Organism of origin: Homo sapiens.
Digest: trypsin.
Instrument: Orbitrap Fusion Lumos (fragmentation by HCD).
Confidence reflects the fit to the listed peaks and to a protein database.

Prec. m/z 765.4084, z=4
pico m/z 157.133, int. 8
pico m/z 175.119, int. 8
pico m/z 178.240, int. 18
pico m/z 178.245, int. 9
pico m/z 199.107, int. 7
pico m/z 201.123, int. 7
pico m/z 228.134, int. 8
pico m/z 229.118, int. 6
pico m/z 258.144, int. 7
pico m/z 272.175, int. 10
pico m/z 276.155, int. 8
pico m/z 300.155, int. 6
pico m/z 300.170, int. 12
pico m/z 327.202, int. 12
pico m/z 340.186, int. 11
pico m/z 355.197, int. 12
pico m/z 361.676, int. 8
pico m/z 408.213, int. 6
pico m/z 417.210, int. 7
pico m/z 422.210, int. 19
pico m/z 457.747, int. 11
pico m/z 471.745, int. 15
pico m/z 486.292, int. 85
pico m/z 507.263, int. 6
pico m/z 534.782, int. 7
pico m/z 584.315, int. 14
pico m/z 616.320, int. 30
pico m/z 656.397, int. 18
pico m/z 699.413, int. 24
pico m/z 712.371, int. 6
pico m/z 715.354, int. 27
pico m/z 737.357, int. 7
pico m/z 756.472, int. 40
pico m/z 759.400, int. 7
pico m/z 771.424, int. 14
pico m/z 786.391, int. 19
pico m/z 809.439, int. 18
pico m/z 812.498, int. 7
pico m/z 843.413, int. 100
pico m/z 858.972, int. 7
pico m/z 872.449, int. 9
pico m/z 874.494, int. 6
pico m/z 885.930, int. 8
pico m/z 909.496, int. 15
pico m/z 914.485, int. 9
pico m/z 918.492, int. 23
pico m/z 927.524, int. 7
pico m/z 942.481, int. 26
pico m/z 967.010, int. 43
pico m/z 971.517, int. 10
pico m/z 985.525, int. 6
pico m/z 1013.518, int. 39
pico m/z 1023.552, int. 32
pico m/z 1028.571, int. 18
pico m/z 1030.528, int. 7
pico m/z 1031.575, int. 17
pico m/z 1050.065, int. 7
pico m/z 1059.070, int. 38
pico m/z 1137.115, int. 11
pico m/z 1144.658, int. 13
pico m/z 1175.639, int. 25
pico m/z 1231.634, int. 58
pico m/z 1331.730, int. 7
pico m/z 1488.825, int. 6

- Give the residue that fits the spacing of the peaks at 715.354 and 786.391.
  A difference of 71.037 is observed; it matches alanine (A), residue mass 71.037.

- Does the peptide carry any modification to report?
  No, there is none to report.

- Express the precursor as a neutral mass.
  (m/z − 1.00728) × 4 = 3057.604 Da.

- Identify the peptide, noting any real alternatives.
  VRGDVGMAGVAIDTVEDTKILFDGIPLEK
Probability: 99%
Runners-up: n/a

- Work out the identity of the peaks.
  201.12 = internal TV, 228.13 = internal AGV, 229.12 = internal ID, 258.14 = y2-H2O, 276.16 = y2, 300.16 = internal AID, 340.19 = internal PLE, 422.21 = b9^2, 471.75 = b10^2, 486.29 = y4, 507.26 = b11^2, 584.32 = b6, 656.40 = y6, 712.37 = b15-H2O^2, 715.35 = b7, 771.42 = y7, 786.39 = b8, 809.44 = y14^2, 843.41 = b9, 858.97 = y15^2, 909.50 = y16^2, 914.49 = a10, 918.49 = y8, 942.48 = b10, 967.01 = y17^2, 985.53 = a11, 1013.52 = b11, 1023.55 = y18^2, 1031.58 = y9, 1050.07 = y19-H2O^2, 1059.07 = y19^2, 1137.12 = y21^2, 1144.66 = y10, 1488.83 = y13

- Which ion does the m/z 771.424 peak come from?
  Peak m/z 771.424 -> y7: the last 7 residues (DGIPLEK), charge 1+.

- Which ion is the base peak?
  It is b9 at m/z 843.413: the first 9 residues (VRGDVGMAG), charge 1+.

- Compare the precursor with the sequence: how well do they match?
  Calculated m/z: 765.4087; error: -0.4 ppm.

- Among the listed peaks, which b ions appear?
  b6, b7, b8, b9, b10 and b11.